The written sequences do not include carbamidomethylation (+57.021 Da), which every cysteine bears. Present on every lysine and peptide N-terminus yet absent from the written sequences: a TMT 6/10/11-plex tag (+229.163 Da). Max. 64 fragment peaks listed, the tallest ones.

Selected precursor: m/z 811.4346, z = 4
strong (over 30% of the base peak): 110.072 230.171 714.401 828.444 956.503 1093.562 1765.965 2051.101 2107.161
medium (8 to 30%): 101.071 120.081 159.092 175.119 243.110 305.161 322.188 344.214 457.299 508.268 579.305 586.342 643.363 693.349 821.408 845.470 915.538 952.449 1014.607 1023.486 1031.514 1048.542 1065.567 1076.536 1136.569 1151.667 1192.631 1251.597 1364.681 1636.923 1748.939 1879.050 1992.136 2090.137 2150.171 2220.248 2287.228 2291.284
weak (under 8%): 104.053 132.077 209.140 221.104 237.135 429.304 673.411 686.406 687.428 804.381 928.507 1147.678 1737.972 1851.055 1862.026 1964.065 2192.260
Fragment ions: 175.119: y1 +R; 322.188: y2 +F; 508.268: y3 +W; 579.305: y4 +A; 693.349: y5 +N; 821.408: y6 +Q; 952.449: y7 +M; 1023.486: y8 +A; 1136.569: y9 +L; 1251.597: y10 +D; 1364.681: y11 +L; 1964.065: y14 +KEL; 2051.101: y15 +S; 2150.171: y16 +V; 2287.228: y17 +H; 344.214: b1 +N; 457.299: b2 +L; 586.342: b3 +E; 643.363: b4 +G; 714.401: b5 +A; 828.444: b6 +N; 956.503: b7 +Q; 1093.562: b8 +H; 1192.631: b9 +V; 1636.923: b11 +SK; 1765.965: b12 +E; 1879.050: b13 +L; 1992.136: b14 +L; 2107.161: b15 +D; 2220.248: b16 +L; 2291.284: b17 +A; 305.161: y2-NH3; 804.381: y6-NH3; 1076.536: b8-NH3; 1748.939: b12-NH3; 1862.026: b13-NH3; 2090.137: b15-NH3; 429.304: a2; 686.406: a5; 928.507: a7; 1065.567: a8; 1737.972: a12; 1851.055: a13; 2192.260: a16; 209.140: HV-CO internal; 237.135: HV internal; 243.110: NQ internal; 673.411: VSKE internal; 687.428: SKEL internal; 101.071: imm. Q; 104.053: imm. M; 110.072: imm. H; 120.081: imm. F; 159.092: imm. W; 230.171: whole tag
Best hit: NLEGANQHVSKELLDLAMQNAWFR
Estimated probability: 99%
Modifications: only the fixed ones | Chemical formula: C138[13C]8H230N38[15N]2O41S | Mass error: +0.6 ppm | Backbone bonds with an ion: 23 of 23 | Protein match: ATP-dependent RNA helicase DDX42 (DDX42, Q86XP3) | Protein positions: 616-639 | Order not shown by the fragments: none

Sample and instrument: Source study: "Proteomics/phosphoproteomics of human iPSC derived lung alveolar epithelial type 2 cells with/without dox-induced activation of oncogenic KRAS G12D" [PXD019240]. The analysed material came from Homo sapiens. Sample details: strain: iPSC line with NKX2-1 GFP and SFTPC tdTomato reporters; material: iPSC-derived alveolar epithelial type 2 cells; genotype: doxycycline-inducible KRAS G12D in AAVS1; extract: whole proteome; tmt mix: doxycycline vs vehicle. The protease here was trypsin. The instrument used was Q Exactive HF-X. Processing: isotope clusters collapsed and converted to charge 1; other peaks left as measured.